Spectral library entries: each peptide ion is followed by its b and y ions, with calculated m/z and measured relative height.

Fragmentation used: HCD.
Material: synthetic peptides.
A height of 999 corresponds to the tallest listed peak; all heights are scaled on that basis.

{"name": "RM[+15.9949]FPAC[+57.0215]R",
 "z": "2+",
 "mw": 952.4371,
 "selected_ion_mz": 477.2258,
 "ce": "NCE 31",
 "peakList": {"175.12": [999, "y1"],"335.15": [80, "y2"],"390.17": [270, "b6²⁺"],"451.21": [270, "b3"],"503.24": [599, "y4"],"619.30": [410, "b5"],"650.31": [579, "y5"],"779.33": [250, "b6"],"797.34": [340, "y6"]}}

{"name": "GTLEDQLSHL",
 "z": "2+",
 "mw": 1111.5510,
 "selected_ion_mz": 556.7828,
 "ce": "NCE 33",
 "peakList": {"159.08": [210, "b2"],"269.16": [679, "y2"],"356.19": [539, "y3"],"401.20": [70, "b4"],"469.28": [210, "y4"],"477.75": [50, "y8²⁺"],"597.34": [140, "y5"],"712.36": [859, "y6"],"841.41": [999, "y7"],"954.49": [400, "y8"]}}

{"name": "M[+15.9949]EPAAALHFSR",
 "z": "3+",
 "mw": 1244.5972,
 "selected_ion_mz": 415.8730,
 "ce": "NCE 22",
 "peakList": {"262.15": [10, "y2"],"273.64": [50, "y4²⁺"],"277.09": [130, "b2"],"365.70": [20, "y6²⁺"],"401.22": [70, "y7²⁺"],"409.22": [70, "y3"],"436.74": [90, "y8²⁺"],"485.27": [999, "y9²⁺"],"546.28": [80, "y4"],"549.79": [20, "y10²⁺"],"587.25": [20, "b6"],"659.36": [40, "y5"],"730.40": [30, "y6"],"801.44": [50, "y7"],"872.47": [20, "y8"]}}

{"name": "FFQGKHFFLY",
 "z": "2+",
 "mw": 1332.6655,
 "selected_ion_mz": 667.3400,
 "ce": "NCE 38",
 "peakList": {"182.08": [999, "y1"],"295.14": [882, "b2"],"295.17": [402, "y2"],"373.19": [324, "b6²⁺"],"423.20": [272, "b3"],"446.73": [467, "b7²⁺"],"480.22": [117, "b4"],"520.26": [104, "b8²⁺"],"593.81": [39, "y9²⁺"],"608.32": [195, "b5"],"726.36": [350, "y5"],"745.38": [908, "b6"],"854.46": [65, "y6"],"892.45": [869, "b7"],"911.48": [208, "y7"],"1039.54": [298, "y8"],"1152.60": [26, "b9"],"1186.60": [39, "y9"]}}

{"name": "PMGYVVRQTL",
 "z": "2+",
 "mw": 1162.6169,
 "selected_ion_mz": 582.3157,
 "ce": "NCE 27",
 "peakList": {"132.10": [37, "y1"],"229.10": [259, "b2"],"286.12": [111, "b3"],"449.19": [111, "b4"],"466.24": [37, "b8²⁺"],"516.77": [92, "b9²⁺"],"517.31": [92, "y4"],"548.25": [74, "b5"],"616.38": [166, "y5"],"647.32": [37, "b6"],"715.45": [259, "y6"],"803.42": [19, "b7"],"878.51": [92, "y7"],"931.48": [19, "b8"],"935.53": [999, "y8"],"1032.53": [19, "b9"],"1066.57": [351, "y9"]}}

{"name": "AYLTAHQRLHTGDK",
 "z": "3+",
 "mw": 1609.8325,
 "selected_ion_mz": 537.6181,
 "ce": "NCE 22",
 "peakList": {"147.11": [30, "y1"],"235.11": [283, "b2"],"348.19": [60, "b3"],"477.76": [30, "y8²⁺"],"546.29": [104, "y9²⁺"],"581.81": [119, "y10²⁺"],"632.33": [581, "y11²⁺"],"688.87": [999, "y12²⁺"],"732.87": [89, "b13²⁺"],"770.40": [75, "y13²⁺"]}}

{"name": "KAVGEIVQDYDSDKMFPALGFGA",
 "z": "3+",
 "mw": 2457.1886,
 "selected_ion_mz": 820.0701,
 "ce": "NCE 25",
 "peakList": {"147.08": [159, "y2"],"294.14": [227, "y3"],"299.21": [45, "b3"],"351.17": [182, "y4"],"464.25": [159, "y5"],"485.27": [45, "b5"],"598.36": [91, "b6"],"609.80": [45, "b11²⁺"],"632.34": [386, "y7"],"697.42": [159, "b7"],"779.41": [45, "y8"],"825.48": [68, "b8"],"840.40": [159, "b15²⁺"],"913.94": [636, "b16²⁺"],"940.51": [91, "b9"],"962.46": [45, "b17²⁺"],"997.98": [545, "b18²⁺"],"1054.52": [431, "b19²⁺"],"1083.03": [999, "b20²⁺"],"1103.57": [45, "b10"],"1156.57": [91, "b21²⁺"],"1218.60": [45, "b11"]}}

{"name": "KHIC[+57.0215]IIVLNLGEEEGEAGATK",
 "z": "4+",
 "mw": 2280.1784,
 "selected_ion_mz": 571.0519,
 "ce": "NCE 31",
 "peakList": {"127.09": [10, "b3³⁺"],"147.11": [220, "y1"],"248.16": [230, "y2"],"266.16": [30, "b2"],"270.14": [20, "b4²⁺"],"319.20": [70, "y3"],"326.68": [20, "b5²⁺"],"376.22": [400, "y4"],"379.25": [90, "b3"],"383.23": [130, "b6²⁺"],"432.76": [290, "b7²⁺"],"447.26": [529, "y5"],"489.30": [200, "b8²⁺"],"539.28": [30, "b4"],"546.32": [619, "b9²⁺"],"576.30": [150, "y6"],"602.87": [170, "b10²⁺"],"631.38": [120, "b11²⁺"],"633.32": [999, "y7"],"652.36": [270, "b5"],"695.90": [130, "b12²⁺"],"760.42": [70, "b13²⁺"],"762.36": [410, "y8"],"765.44": [270, "b6"],"864.51": [290, "b7"],"891.41": [270, "y9"],"977.60": [150, "b8"],"1020.45": [70, "y10"],"1077.47": [140, "y11"],"1091.64": [150, "b9"],"1204.72": [30, "b10"]}}

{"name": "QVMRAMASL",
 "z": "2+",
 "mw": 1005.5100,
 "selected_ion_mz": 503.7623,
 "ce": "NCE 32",
 "peakList": {"132.10": [809, "y1"],"219.13": [889, "y2"],"228.13": [80, "b2"],"258.14": [10, "b4²⁺"],"290.17": [60, "y3"],"293.66": [30, "b5²⁺"],"359.17": [40, "b3"],"394.70": [30, "b7²⁺"],"438.21": [260, "b8²⁺"],"515.28": [50, "b4"],"586.31": [100, "b5"],"717.35": [230, "b6"],"779.39": [999, "y7"],"788.39": [330, "b7"],"875.42": [240, "b8"],"878.46": [160, "y8"]}}